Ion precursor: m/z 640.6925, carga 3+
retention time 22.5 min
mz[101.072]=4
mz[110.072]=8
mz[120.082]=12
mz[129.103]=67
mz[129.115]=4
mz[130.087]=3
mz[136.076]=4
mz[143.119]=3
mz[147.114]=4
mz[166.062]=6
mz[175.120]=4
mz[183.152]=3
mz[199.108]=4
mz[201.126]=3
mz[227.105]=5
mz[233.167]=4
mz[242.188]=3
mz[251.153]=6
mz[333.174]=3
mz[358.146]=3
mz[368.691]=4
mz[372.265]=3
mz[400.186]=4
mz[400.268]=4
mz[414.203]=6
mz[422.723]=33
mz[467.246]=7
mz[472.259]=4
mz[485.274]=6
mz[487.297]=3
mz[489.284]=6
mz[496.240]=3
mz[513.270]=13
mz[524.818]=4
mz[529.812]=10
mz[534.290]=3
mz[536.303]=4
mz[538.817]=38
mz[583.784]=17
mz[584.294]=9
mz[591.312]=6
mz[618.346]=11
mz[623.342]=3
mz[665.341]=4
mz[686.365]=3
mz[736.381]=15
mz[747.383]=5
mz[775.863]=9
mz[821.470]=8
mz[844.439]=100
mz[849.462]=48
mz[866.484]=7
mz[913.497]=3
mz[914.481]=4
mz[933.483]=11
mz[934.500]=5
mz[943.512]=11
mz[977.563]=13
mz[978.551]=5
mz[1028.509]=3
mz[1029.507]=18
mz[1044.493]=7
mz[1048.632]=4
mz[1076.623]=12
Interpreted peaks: 101.072 -> imm(Q), 110.072 -> imm(H), 129.115 -> a1, 175.120 -> y1, 199.108 -> internal PE-CO, 227.105 -> internal PE, 242.188 -> internal LK, 251.153 -> internal HL, 333.174 -> b5++, 358.146 -> internal PEM, 368.691 -> b6++, 414.203 -> y7-NH3++, 422.723 -> y7++, 472.259 -> y8++, 487.297 -> y4, 489.284 -> b8++, 529.812 -> b9-H2O++, 536.303 -> b4, 538.817 -> b9++, 618.346 -> y5, 665.341 -> b5, 736.381 -> b6, 747.383 -> y6, 821.470 -> a7, 844.439 -> y7, 849.462 -> b7, 943.512 -> y8, 977.563 -> b8, 1048.632 -> a9, 1076.623 -> b9
Candidates, best first:
- RHLEEALKVPEMIQAR, near certain
Mods: none; Formula: C83H142N26O24S; Calculated monoisotopic mass: 1919.0411 Da; Intensity explained: 59%; Cleavages seen: 10 of 15; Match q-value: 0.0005; Observed mass: 1919.056 Da

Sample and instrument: Organism(s): Desulfofundulus sp. TPOSR. Proteins were cut into peptides with trypsin. The mass spectrometer used was Orbitrap Exploris 480, with HCD as the fragmentation method.